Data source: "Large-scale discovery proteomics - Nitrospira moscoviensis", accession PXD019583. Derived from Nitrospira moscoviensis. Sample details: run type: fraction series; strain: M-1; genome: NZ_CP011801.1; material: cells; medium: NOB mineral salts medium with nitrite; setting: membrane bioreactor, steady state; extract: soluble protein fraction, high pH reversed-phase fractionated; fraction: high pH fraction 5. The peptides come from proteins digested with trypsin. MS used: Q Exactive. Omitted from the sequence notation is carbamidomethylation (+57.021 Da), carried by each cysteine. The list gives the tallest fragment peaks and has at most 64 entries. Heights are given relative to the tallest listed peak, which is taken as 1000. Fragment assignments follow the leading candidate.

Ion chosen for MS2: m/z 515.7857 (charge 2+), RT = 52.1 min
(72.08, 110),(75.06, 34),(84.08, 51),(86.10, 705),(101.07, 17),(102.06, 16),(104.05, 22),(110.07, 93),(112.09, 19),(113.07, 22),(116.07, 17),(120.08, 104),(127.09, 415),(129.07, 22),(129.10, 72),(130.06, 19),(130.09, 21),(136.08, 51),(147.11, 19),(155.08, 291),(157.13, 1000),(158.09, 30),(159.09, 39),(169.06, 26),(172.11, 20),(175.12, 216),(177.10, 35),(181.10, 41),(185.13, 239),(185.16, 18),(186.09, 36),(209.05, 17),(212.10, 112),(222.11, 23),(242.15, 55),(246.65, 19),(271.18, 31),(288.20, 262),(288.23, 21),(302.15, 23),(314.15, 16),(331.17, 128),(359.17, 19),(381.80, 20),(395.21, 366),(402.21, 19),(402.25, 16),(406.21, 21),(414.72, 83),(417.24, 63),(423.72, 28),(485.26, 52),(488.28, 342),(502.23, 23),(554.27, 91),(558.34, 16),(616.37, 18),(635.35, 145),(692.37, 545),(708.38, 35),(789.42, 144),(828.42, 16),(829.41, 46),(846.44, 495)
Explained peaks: imm L/I at 86.10; imm E at 102.06; imm R-NH3 at 112.09; imm F at 120.08; GP-CO internal at 127.09; GP internal at 155.08; a2 at 157.13; y1-NH3 at 158.09; y1 at 175.12; b2 at 185.13; GPG internal at 212.10; b3 at 242.15; y2-NH3 at 271.18; y2 at 288.20; PGF internal at 302.15; GPGF internal at 359.17; y7++ at 395.21; y8-H2O++ at 414.72; y3 at 417.24; y8++ at 423.72; y4 at 488.28; PGFAE internal at 502.23; y5 at 635.35; y6 at 692.37; y7 at 789.42; y8-NH3 at 829.41; y8 at 846.44
Rank 1: AIGPGFAELR
Certainty: 0.99
Also possible: n/a
Modifications: none; Calculated mass: 1029.5607 Da; Bonds covered: 8 of 9; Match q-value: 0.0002; Protein match: Bifunctional deaminase-reductase domain protein (NITMOv2_0929, A0A0K2G8S9); Neutral mass: 1029.557 Da; Order taken from the database: A1-I2